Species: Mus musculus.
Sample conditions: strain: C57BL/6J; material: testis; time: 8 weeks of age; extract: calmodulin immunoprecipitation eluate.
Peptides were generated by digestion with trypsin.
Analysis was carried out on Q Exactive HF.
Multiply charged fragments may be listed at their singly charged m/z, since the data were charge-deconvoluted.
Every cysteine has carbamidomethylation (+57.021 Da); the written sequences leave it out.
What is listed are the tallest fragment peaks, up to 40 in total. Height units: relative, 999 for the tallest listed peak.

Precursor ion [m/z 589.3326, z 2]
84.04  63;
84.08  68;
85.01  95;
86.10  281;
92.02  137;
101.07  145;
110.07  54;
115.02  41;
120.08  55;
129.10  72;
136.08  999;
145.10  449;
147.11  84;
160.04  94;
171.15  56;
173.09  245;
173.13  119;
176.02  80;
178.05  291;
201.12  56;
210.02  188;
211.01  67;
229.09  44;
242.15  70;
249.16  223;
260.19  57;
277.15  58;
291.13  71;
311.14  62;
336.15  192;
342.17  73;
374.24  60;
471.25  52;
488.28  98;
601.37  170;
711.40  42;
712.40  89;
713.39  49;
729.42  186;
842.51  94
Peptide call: TAYLQINNLK
Posterior probability: 0.99
Modified residues: none
Precursor error: +0.3 ppm
Matched intensity: 71%
Bonds covered: 8 of 9
Precursor neutral mass: 1176.651 Da
Peptide ends: one end was not made by the enzyme
Interpreted peaks:
84.04  63 [imm(Q-17)];
84.08  68 [imm(K-17)];
85.01  95 [?];
86.10  281 [imm(L/I)];
92.02  137 [?];
101.07  145 [imm(Q)];
110.07  54 [?];
115.02  41 [?];
120.08  55 [?];
129.10  72 [y1-18];
136.08  999 [imm(Y)];
145.10  449 [a2];
147.11  84 [y1];
160.04  94 [?];
171.15  56 [?];
173.09  245 [b2];
173.13  119 [?];
176.02  80 [?];
178.05  291 [?];
201.12  56 [?];
210.02  188 [?];
211.01  67 [?];
229.09  44 [NN internal];
242.15  70 [LQ internal];
249.16  223 [YL-28 internal];
260.19  57 [y2];
277.15  58 [YL internal];
291.13  71 [?];
311.14  62 [?];
336.15  192 [b3];
342.17  73 [INN internal];
374.24  60 [y3];
471.25  52 [y4-17];
488.28  98 [y4];
601.37  170 [y5];
711.40  42 [?];
712.40  89 [y6-17];
713.39  49 [?];
729.42  186 [y6];
842.51  94 [y7]